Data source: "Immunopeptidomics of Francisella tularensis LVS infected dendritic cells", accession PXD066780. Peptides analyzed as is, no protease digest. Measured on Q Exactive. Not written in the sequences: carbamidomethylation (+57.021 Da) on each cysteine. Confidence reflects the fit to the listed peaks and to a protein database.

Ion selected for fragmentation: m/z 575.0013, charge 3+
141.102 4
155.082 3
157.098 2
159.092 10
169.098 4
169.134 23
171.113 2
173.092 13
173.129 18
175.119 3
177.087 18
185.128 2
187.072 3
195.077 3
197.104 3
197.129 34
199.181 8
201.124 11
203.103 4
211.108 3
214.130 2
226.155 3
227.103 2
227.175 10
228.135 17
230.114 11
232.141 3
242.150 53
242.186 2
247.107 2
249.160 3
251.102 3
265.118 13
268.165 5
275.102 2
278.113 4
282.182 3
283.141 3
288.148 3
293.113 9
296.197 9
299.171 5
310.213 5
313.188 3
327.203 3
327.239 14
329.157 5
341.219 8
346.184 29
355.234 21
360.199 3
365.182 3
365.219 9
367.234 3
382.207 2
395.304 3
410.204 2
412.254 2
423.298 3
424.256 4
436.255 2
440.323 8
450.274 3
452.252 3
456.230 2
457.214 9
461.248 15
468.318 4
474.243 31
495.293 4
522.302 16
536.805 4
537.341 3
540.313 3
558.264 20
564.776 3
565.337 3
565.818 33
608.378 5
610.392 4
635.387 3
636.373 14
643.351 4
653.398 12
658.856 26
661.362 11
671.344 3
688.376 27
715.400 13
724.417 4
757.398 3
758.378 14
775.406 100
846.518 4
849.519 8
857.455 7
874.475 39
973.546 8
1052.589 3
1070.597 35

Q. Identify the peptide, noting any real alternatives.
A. GALLLNAPVVSITQGRN
How sure: 0.99

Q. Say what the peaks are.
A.
346.184 → y3
474.243 → y4
288.148 → y5^2
688.376 → y6
775.406 → y7
874.475 → y8
973.546 → y9
1070.597 → y10
242.150 → b3
355.234 → b4
468.318 → b5
653.398 → b7
849.519 → b9
329.157 → y3-NH3
456.230 → y4-H2O
457.214 → y4-NH3
558.264 → y5-NH3
671.344 → y6-NH3
757.398 → y7-H2O
758.378 → y7-NH3
857.455 → y8-NH3
1052.589 → y10-H2O
565.337 → b6-NH3
635.387 → b7-H2O
636.373 → b7-NH3
327.239 → a4
440.323 → a5
141.102 → internal AP-CO
169.098 → internal AP
169.134 → internal PV-CO
173.129 → internal SI-CO
185.128 → internal AL
197.129 → internal PV
199.181 → internal LL-CO
201.124 → internal SI
214.130 → internal GR
227.175 → internal LL
228.135 → internal LN
230.114 → internal TQ
268.165 → internal APV
283.141 → internal NAP
296.197 → internal PVV
299.171 → internal LNA
341.219 → internal LLN
367.234 → internal APVV
382.207 → internal NAPV
412.254 → internal LLNA

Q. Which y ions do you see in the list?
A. y3, y4, y5, y6, y7, y8, y9 and y10.

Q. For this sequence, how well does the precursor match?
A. That is an error of +1.9 ppm, since the calculated m/z is 575.0002.